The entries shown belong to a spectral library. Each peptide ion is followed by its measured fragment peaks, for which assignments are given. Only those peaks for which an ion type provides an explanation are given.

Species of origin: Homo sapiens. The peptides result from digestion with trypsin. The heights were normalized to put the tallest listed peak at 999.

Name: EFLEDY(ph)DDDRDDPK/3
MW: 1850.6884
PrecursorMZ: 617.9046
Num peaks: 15
244.168 357 y2
249.125 115 a2
277.120 347 b2
525.873 115 y12 3+
574.892 68 y13 3+
589.121 72 internal DY(ph)DD
600.717 70 y9-H2O 2+
609.728 59 y9 2+
630.325 107 y5
634.279 59 b5
788.292 478 y12 2+
861.839 107 y13 2+
1333.449 899 y10
1444.493 517 y11-H2O
1462.508 999 y11
Match confidence: 0.99

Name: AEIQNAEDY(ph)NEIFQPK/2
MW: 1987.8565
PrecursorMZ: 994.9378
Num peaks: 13
372.225 40 y3
442.230 46 b4
519.301 29 y4
556.273 36 b5
610.272 32 b6-NH3
627.307 140 b6
717.312 30 y11 2+
739.324 56 b7-NH3
838.365 32 y13 2+
854.353 36 b8-NH3
959.414 24 y15 2+
1114.404 26 b9
1988.862 999 precursor
Match confidence: 0.99